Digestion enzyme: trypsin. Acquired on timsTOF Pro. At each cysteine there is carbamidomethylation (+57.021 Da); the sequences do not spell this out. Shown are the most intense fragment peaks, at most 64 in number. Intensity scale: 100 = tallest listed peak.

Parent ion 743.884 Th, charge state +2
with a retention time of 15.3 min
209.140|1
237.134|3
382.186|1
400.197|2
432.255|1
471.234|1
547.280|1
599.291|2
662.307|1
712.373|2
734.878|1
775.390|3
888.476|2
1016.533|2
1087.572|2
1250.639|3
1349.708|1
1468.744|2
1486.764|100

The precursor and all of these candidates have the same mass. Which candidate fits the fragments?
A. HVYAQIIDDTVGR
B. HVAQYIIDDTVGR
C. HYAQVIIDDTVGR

HVYAQIIDDTVGR, labeled A. b and y ions matched: 14 for A, 10 for B and 8 for C.

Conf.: 0.99
Ion assignments:
a(2) 209.140
b(2) 237.134
b(3)-H2O 382.186
b(3) 400.197
y(4) 432.255
b(4) 471.234
y(5) 547.280
b(5) 599.291
y(6) 662.307
b(6) 712.373
precursor-H2O(2+) 734.878
y(7) 775.390
y(8) 888.476
y(9) 1016.533
y(10) 1087.572
y(11) 1250.639
y(12) 1349.708
precursor 1486.764